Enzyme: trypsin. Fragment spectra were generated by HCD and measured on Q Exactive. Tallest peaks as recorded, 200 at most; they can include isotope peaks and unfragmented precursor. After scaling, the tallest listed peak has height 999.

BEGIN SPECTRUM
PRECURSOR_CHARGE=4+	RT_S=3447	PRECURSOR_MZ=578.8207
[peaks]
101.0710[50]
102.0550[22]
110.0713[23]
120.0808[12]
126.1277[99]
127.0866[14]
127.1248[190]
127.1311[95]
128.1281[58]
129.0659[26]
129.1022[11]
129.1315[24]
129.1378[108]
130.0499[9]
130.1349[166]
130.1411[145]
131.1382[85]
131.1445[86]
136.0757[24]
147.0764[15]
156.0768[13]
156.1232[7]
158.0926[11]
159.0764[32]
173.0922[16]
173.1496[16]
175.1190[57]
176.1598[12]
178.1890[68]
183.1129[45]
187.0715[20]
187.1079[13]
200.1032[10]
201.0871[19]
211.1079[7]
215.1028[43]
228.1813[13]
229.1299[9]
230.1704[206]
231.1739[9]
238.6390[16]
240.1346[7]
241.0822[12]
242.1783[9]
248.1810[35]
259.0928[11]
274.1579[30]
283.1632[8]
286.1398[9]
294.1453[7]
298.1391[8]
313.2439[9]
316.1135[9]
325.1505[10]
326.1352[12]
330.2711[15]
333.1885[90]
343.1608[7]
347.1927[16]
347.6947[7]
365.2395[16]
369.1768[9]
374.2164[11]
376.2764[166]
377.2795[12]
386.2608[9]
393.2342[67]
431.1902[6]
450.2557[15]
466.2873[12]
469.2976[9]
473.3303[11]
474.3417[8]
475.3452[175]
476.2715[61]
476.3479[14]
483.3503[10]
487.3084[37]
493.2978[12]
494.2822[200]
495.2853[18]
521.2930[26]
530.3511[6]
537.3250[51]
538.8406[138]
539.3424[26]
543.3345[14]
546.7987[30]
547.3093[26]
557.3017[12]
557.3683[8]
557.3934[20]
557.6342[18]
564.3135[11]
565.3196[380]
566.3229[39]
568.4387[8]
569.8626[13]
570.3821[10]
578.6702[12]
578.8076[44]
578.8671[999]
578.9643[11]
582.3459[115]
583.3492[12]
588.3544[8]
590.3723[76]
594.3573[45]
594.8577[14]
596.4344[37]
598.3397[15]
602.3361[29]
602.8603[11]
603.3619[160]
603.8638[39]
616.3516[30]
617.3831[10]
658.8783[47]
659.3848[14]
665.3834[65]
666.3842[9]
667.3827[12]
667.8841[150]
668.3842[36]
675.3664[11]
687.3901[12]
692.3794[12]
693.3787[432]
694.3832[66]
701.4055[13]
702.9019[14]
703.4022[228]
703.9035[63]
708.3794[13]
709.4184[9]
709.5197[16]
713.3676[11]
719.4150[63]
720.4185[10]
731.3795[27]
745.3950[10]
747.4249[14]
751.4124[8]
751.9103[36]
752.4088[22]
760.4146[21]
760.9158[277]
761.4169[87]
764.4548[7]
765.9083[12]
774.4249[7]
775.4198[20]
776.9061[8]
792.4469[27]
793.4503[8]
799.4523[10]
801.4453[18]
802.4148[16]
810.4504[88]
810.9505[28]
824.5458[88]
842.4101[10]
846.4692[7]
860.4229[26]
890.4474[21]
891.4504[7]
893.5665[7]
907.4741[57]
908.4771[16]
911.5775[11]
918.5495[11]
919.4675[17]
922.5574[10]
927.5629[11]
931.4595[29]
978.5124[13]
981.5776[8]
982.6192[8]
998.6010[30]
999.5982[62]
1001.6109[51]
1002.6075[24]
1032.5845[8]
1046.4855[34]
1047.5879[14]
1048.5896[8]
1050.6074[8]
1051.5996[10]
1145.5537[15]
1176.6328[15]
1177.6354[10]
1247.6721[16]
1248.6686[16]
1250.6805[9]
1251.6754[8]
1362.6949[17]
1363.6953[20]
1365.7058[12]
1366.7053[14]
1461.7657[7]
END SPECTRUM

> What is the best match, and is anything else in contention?
[+229.1629]-YTAQVDAEEK[+229.1629]EDVK[+229.1629] [0.99]

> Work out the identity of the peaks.
101.0710 [Imm-Q]; 102.0550 [Imm-E]; 126.1277 [reporter ion]; 127.1248 [reporter ion]; 127.1311 [reporter ion]; 128.1281 [reporter ion]; 129.1315 [reporter ion]; 129.1378 [reporter ion]; 130.1349 [reporter ion]; 130.1411 [reporter ion]; 131.1382 [reporter ion]; 131.1445 [reporter ion]; 136.0757 [Imm-Y]; 159.0764 [DA-CO internal]; 173.0922 [TA internal]; 187.0715 [DA internal]; 187.1079 [VD-CO internal]; 200.1032 [AQ internal]; 201.0871 [AE internal]; 215.1028 [VD internal]; 230.1704 [whole tag]; 231.1739 [whole tag M+1]; 241.0822 [EE-H2O internal]; 259.0928 [EE internal]; 286.1398 [VDA internal]; 316.1135 [DAE internal]; 343.1608 [QVD internal]; 365.2395 [a1]; 376.2764 [y1]; 377.2795 [y1 M+1]; 393.2342 [b1]; 466.2873 [a2]; 469.2976 [EK[+229.1629]-H2O internal]; 475.3452 [y2]; 476.2715 [b2-H2O]; 476.3479 [y2 M+1]; 487.3084 [EK[+229.1629] internal]; 494.2822 [b2]; 495.2853 [b2 M+1]; 537.3250 [a3]; 538.8406 [y5²⁺]; 539.3424 [y5²⁺ M+1]; 547.3093 [b3-H2O]; 565.3196 [b3]; 566.3229 [b3 M+1]; 590.3723 [y3]; 594.3573 [y6-H2O²⁺]; 594.8577 [y6-H2O²⁺ M+1]; 598.3397 [EEK[+229.1629]-H2O internal]; 602.3361 [K[+229.1629]ED internal]; 603.3619 [y6²⁺]; 603.8638 [y6²⁺ M+1]; 616.3516 [EEK[+229.1629] internal]; 658.8783 [y7-H2O²⁺]; 659.3848 [y7-H2O²⁺ M+1]; 665.3834 [a4]; 666.3842 [a4 M+1]; 667.8841 [y7²⁺]; 668.3842 [y7²⁺ M+1]; 675.3664 [b4-H2O]; 687.3901 [AEEK[+229.1629] internal]; 693.3787 [b4]; 694.3832 [b4 M+1]; 701.4055 [y4-H2O]; 703.4022 [y8²⁺]; 703.9035 [y8²⁺ M+1]; 719.4150 [y4]; 720.4185 [y4 M+1]; 731.3795 [EK[+229.1629]ED internal]; 745.3950 [EEK[+229.1629]E internal]; 751.9103 [y9-H2O²⁺]; 752.4088 [y9-H2O²⁺ M+1]; 760.9158 [y9²⁺]; 761.4169 [y9²⁺ M+1]; 764.4548 [a5]; 775.4198 [b5-NH3]; 792.4469 [b5]; 793.4503 [b5 M+1]; 801.4453 [y10-H2O²⁺]; 810.4504 [y10²⁺]; 810.9505 [y10²⁺ M+1]; 890.4474 [b6-NH3]; 891.4504 [b6-NH3 M+1]; 907.4741 [b6]; 908.4771 [b6 M+1]; 919.4675 [b12²⁺]; 978.5124 [b7]

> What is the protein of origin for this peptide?
ATP synthase peripheral stalk subunit d, mitochondrial (ATP5PD, O75947), residues 86 to 99.